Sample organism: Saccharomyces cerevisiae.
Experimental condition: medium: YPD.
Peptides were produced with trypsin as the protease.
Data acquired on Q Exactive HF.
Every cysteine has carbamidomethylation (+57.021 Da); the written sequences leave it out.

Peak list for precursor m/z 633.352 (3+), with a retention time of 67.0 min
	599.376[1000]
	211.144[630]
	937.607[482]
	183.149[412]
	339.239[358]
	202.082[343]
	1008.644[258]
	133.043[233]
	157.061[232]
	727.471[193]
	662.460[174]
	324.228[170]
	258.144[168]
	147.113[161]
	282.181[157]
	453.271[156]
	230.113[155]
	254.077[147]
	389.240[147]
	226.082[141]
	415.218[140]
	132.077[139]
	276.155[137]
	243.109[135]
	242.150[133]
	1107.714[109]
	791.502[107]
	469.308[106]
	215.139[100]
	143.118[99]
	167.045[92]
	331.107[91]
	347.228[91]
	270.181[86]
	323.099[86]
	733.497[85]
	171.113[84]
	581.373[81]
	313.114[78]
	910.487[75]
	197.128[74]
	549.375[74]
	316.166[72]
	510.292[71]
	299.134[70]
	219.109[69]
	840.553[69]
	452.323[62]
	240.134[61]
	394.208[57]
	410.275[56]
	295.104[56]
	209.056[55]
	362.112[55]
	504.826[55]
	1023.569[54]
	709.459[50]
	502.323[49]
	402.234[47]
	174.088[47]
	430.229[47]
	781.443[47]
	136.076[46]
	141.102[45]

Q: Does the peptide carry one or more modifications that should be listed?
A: None to report.

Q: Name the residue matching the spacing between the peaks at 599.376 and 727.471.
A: gap=128.095; residue=lysine (K); residue mass=128.095

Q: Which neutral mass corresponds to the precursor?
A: It comes to 1897.034 Da, via (m/z − 1.00728) × 3.

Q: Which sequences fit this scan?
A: SNCSTAGLVAPLKPLIEK (prob. 99%)

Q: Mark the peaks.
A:
147.113: y1
276.155: y2
389.240: y3
502.323: y4
599.376: y5
727.471: y6
840.553: y7
937.607: y8
469.308: y8²⁺
1008.644: y9
504.826: y9²⁺
1107.714: y10
202.082: b2
362.112: b3
258.144: y2-H2O
709.459: y6-H2O
174.088: a2
230.113: int(TAG)
242.150: int(AGL)
270.181: int(GLV)
282.181: int(APL)
324.228: int(PLI)
339.239: int(PLK)
410.275: int(APLK)
452.323: int(LKPL)
453.271: int(PLIE)
549.375: int(PLKPL)
662.460: int(PLKPLI)
133.043: Imm-C(cam)

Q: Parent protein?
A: Aspartate-semialdehyde dehydrogenase (HOM2, P13663), residues 154 to 171.

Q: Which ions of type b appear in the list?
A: b2 and b3.

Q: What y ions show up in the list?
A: y1, y2, y3, y4, y5, y6, y7, y8, y9 and y10.